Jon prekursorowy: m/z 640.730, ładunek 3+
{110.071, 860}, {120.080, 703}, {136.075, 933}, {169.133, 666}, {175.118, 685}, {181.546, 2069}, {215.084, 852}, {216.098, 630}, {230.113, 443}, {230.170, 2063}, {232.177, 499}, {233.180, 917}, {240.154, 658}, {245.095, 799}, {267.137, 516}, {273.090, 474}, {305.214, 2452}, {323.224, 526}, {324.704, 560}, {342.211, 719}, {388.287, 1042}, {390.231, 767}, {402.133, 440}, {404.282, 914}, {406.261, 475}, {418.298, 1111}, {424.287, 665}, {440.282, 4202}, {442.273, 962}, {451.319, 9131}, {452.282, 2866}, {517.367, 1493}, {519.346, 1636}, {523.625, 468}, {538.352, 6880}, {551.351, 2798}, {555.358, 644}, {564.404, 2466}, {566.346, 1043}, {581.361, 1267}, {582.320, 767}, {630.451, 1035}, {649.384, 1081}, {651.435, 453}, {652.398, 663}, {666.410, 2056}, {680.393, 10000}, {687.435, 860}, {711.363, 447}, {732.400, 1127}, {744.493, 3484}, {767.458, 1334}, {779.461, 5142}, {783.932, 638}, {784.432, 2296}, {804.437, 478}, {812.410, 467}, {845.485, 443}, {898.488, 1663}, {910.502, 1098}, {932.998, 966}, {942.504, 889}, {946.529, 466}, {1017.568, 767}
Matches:
1. [TMTpro]-VILNPVNTNLSK[TMTpro]	very high, 99%
Mods: a TMTpro tag on the N-terminus and a TMTpro tag on K12
Formula: C74[13C]14H152N18[15N]4O24
Calculated monoisotopic mass: 1919.1701 Da
Share of listed intensity explained: 26%
Bond coverage: 7 of 11
Peak assignments: 451.319: y1; 538.352: y2; 744.493: b4; 305.214: whole tag; 517.367: b2; 630.451: b3; 404.282: b1; 651.435: y3

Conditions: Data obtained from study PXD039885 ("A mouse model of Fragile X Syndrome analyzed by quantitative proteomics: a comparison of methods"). Sample origin: Mus musculus. The sample: material: cerebellum; tmt mix: wild type and Fmr1 knockout. Protein cleavage by trypsin. How were the spectra acquired? On Orbitrap Eclipse, using HCD.